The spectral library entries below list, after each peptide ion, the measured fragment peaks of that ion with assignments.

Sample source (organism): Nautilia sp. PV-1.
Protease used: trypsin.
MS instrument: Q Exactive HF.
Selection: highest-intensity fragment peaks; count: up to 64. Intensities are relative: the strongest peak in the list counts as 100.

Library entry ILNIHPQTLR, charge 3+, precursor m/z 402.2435
    mz[110.072]=28 <imm. H>
    mz[120.081]=4
    mz[121.364]=2
    mz[129.102]=9
    mz[130.086]=3
    mz[136.075]=10
    mz[147.113]=4
    mz[166.061]=2
    mz[175.119]=15 <y1>
    mz[183.113]=3
    mz[199.180]=23 <a2>
    mz[200.139]=11 <internal LN-CO>
    mz[216.628]=14
    mz[227.175]=3 <b2>
    mz[228.134]=16 <internal LN>
    mz[251.149]=6 <internal IH>
    mz[307.684]=11 <y5 2+>
    mz[341.218]=2 <b3>
    mz[347.182]=9
    mz[354.057]=6
    mz[365.192]=7 <internal NIH>
    mz[367.208]=9 <y6-H2O 2+>
    mz[371.239]=10 <y3-H2O>
    mz[376.214]=23 <y6 2+>
    mz[381.205]=2
    mz[389.249]=2 <y3>
    mz[419.995]=2
    mz[432.756]=3 <y7 2+>
    mz[433.255]=6
    mz[438.247]=2
    mz[450.282]=2
    mz[478.275]=6 <internal LNIH>
    mz[489.776]=9 <y8 2+>
    mz[495.263]=3
    mz[517.308]=7 <y4>
    mz[546.320]=16 <y9 2+>
    mz[546.362]=2
    mz[575.331]=2
    mz[597.331]=2 <y5-NH3>
    mz[614.361]=100 <y5>
    mz[751.419]=22 <y6>
    mz[790.236]=2
    mz[978.542]=2 <y8>
P(correct): 0.99

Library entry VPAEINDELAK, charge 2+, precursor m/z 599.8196
    mz[126.055]=1
    mz[129.102]=12 <y1-H2O>
    mz[130.086]=9 <y1-NH3>
    mz[136.076]=2
    mz[141.102]=27 <internal PA-CO>
    mz[147.113]=16 <y1>
    mz[169.097]=38 <internal PA>
    mz[169.133]=22 <a2>
    mz[197.128]=21 <b2>
    mz[200.139]=2 <y2-H2O>
    mz[201.087]=4 <internal AE>
    mz[215.368]=2
    mz[215.380]=6
    mz[218.150]=18 <y2>
    mz[230.077]=3 <internal ND>
    mz[243.133]=1 <internal EI>
    mz[268.165]=6 <b3>
    mz[270.144]=2
    mz[298.139]=32 <internal PAE>
    mz[303.350]=2
    mz[331.233]=11 <y3>
    mz[358.160]=1 <internal DEL>
    mz[359.119]=6 <internal NDE>
    mz[369.212]=2 <a4>
    mz[383.227]=5
    mz[397.208]=7 <b4>
    mz[411.222]=8 <internal PAEI>
    mz[428.214]=1 <internal AEIN>
    mz[442.266]=3 <y4-H2O>
    mz[454.193]=2
    mz[455.176]=3
    mz[460.275]=10 <y4>
    mz[472.203]=9 <internal EIND>
    mz[510.291]=1 <b5>
    mz[525.265]=1 <internal PAEIN>
    mz[541.279]=3 <y10-H2O 2+>
    mz[541.773]=3 <y10-NH3 2+>
    mz[543.242]=4
    mz[550.284]=100 <y10 2+>
    mz[550.834]=1
    mz[575.302]=6 <y5>
    mz[583.236]=3
    mz[585.286]=1
    mz[640.291]=5 <internal PAEIND>
    mz[656.319]=1
    mz[672.279]=3
    mz[689.345]=31 <y6>
    mz[714.328]=1
    mz[739.360]=4 <b7>
    mz[740.353]=1
    mz[763.371]=1
    mz[769.335]=7
    mz[785.367]=3
    mz[802.428]=32 <y7>
    mz[868.401]=3 <b8>
    mz[882.418]=4
    mz[913.461]=7 <y8-H2O>
    mz[930.496]=1
    mz[931.471]=49 <y8>
    mz[953.456]=2
    mz[984.496]=1 <y9-H2O>
    mz[985.485]=1 <y9-NH3>
    mz[1002.508]=78 <y9>
    mz[1099.560]=19 <y10>
P(correct): 0.99

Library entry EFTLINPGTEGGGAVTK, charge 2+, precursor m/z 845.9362
    mz[129.102]=4 <y1-H2O>
    mz[147.113]=2 <y1>
    mz[151.759]=2
    mz[187.144]=2 <internal TL-CO>
    mz[199.181]=3 <internal LI-CO>
    mz[215.139]=13 <internal TL>
    mz[216.072]=17
    mz[227.175]=3 <internal LI>
    mz[231.113]=2
    mz[243.134]=4
    mz[244.093]=3 <internal EGG>
    mz[248.161]=8 <y2>
    mz[249.123]=12 <a2>
    mz[259.107]=4 <b2-H2O>
    mz[277.118]=15 <b2>
    mz[310.211]=2
    mz[332.160]=2
    mz[341.217]=2 <internal LIN>
    mz[342.144]=16
    mz[344.197]=4
    mz[347.893]=2
    mz[360.155]=38 <b3-H2O>
    mz[378.165]=35 <b3>
    mz[394.901]=2
    mz[427.232]=7
    mz[445.244]=12
    mz[455.228]=3
    mz[457.208]=2
    mz[463.255]=4 <a4>
    mz[473.239]=29 <b4-H2O>
    mz[487.250]=2 <y11 2+>
    mz[491.250]=9 <b4>
    mz[589.330]=16 <y7>
    mz[604.335]=3 <b5>
    mz[718.374]=9 <b6>
    mz[726.340]=11
    mz[840.387]=4
    mz[876.442]=14 <y10>
    mz[955.484]=7 <b9-H2O>
    mz[973.493]=100 <b9>
    mz[1069.527]=5 <y12-H2O>
    mz[1070.518]=8 <y12-NH3>
    mz[1087.538]=53 <y12>
    mz[1200.624]=18 <y13>
P(correct): 0.99

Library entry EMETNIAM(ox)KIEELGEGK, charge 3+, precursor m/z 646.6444
    mz[102.055]=8 <a1>
    mz[110.071]=9
    mz[112.076]=7
    mz[115.087]=14
    mz[120.081]=53
    mz[129.102]=41 <y1-H2O>
    mz[136.075]=38
    mz[147.113]=23 <y1>
    mz[157.133]=8
    mz[167.081]=30
    mz[171.112]=8
    mz[173.128]=7
    mz[175.119]=10
    mz[185.092]=24
    mz[187.108]=7 <y2-NH3>
    mz[197.128]=7
    mz[200.139]=11
    mz[201.123]=11
    mz[204.134]=14 <y2>
    mz[211.108]=7
    mz[213.086]=11
    mz[214.321]=100
    mz[262.118]=10
    mz[390.196]=13 <y4>
    mz[445.970]=8
    mz[610.809]=11 <y11 2+>
    mz[667.352]=11 <y12 2+>
    mz[733.397]=60
    mz[743.400]=8
    mz[761.364]=31 <y7>
    mz[774.902]=8 <y14 2+>
    mz[832.462]=10
    mz[1002.542]=8 <y9>
P(correct): 0.99